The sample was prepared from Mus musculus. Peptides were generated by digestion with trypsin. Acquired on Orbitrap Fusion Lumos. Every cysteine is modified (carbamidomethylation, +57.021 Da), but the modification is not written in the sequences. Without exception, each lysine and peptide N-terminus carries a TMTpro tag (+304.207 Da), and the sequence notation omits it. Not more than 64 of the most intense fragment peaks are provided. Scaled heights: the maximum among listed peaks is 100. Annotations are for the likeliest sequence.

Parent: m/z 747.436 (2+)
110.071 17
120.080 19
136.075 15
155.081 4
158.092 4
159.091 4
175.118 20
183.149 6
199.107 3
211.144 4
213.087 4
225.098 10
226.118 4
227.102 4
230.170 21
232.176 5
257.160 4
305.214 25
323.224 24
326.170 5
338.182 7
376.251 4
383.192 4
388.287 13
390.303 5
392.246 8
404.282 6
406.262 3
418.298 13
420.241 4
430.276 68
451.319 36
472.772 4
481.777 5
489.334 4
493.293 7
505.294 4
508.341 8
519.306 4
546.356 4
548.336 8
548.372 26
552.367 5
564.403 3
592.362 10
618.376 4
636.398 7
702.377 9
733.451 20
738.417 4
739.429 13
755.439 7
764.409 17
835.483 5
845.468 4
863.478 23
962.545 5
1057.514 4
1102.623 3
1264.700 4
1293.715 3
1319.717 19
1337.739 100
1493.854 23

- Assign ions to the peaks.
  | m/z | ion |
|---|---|
| 175.118 | y1 +R |
| 430.276 | y4 +GVV |
| 755.439 | y7 +PLD |
| 1102.623 | y10 +TVF |
| 392.246 | b1 +S |
| 493.293 | b2 +T |
| 592.362 | b3 +V |
| 739.429 | b4 +F |
| 158.092 | y1-NH3 |
| 257.160 | y2-NH3 |
| 1493.854 | p |
| 326.170 | internal-PLD |
| 383.192 | internal-PLDG |
| 120.080 | imm F |
| 305.214 | intact tag |

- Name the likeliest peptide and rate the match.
  * STVFPLDGVVR (confidence 0.99)

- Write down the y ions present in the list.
  y1, y4, y7 and y10.